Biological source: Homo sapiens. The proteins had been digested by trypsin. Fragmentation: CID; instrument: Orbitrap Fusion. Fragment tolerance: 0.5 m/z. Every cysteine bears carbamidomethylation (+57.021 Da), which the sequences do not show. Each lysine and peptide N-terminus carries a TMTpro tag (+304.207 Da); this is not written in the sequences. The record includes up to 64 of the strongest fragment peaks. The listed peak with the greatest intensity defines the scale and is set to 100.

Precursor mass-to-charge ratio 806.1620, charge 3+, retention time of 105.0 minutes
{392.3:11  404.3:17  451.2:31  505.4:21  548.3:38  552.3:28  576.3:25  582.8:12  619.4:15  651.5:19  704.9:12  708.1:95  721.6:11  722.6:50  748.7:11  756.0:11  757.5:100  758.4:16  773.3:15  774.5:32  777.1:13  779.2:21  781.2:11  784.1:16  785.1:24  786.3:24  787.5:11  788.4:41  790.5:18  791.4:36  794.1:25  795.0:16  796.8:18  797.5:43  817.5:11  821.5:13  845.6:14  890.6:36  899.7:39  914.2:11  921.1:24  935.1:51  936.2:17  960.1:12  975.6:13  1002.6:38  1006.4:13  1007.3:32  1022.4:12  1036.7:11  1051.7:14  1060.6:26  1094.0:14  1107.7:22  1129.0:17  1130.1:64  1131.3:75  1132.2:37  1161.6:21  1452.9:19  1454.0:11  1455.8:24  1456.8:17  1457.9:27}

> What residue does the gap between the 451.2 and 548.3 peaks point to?
gap=97.1; residue=proline (P); residue mass=97.1

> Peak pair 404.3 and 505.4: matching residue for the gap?
A residue mass of 101.0, that of threonine (T), matches the observed gap of 101.1.

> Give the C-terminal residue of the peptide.
Lysine, written K.

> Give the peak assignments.
404.3 [b1] | 451.2 [y1] | 505.4 [b2] | 548.3 [y2] | 576.3 [b3] | 582.8 [y5 2+] | 619.4 [y3] | 651.5 [y6 2+] | 708.1 [y7 2+] | 788.4 [b5] | 890.6 [b11-H2O 2+] | 899.7 [b11 2+] | 921.1 [y11 2+] | 935.1 [b12 2+] | 1002.6 [b7] | 1007.3 [y13 2+] | 1051.7 [y4]

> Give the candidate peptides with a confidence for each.
VTAPDVDLHLKAPK
Probability: 99%